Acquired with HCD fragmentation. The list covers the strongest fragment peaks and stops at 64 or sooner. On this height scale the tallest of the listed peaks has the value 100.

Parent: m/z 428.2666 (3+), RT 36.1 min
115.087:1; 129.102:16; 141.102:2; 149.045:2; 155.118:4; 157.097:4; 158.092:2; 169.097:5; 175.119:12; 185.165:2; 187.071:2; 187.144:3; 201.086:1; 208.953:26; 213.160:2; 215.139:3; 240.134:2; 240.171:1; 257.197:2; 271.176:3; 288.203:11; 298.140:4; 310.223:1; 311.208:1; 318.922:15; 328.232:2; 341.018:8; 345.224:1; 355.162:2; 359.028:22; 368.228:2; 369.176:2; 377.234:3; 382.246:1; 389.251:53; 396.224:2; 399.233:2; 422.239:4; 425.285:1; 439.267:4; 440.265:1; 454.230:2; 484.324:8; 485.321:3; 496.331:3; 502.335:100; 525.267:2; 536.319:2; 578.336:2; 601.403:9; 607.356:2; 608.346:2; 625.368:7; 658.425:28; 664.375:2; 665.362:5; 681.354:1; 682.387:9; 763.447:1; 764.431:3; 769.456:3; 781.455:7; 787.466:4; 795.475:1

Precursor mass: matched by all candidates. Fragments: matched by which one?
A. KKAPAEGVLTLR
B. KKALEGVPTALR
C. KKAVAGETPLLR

A
How many b and y ions does each candidate match? 14 for A, 5 for B and 5 for C.

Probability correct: 99%
Assignments: y1 (175.119); y2 (288.203); y3 (389.251); y4 (502.335); y5 (601.403); y6 (658.425); y7 (787.466); b2 (257.197); b2 2+ (129.102); b3 (328.232); b4 (425.285); b6 (625.368); b7 (682.387); b8 (781.455); y1-NH3 (158.092); y2-NH3 (271.176); y4-H2O (484.324); y7-H2O (769.456); b2-NH3 (240.171); b3-H2O (310.223); b3-NH3 (311.208); b6-H2O (607.356); b7-H2O (664.375); b7-NH3 (665.362); b8-H2O (763.447); b8-NH3 (764.431); internal AP-CO (141.102); internal GV (157.097); internal AP (169.097); internal VL-CO (185.165); internal EG (187.071); internal LT-CO (187.144); internal AE (201.086); internal VL (213.160); internal LT (215.139); internal APA (240.134); internal PAE (298.140); internal PAEG (355.162); internal KAPA (368.228); internal APAE (369.176); internal PAEGV (454.230)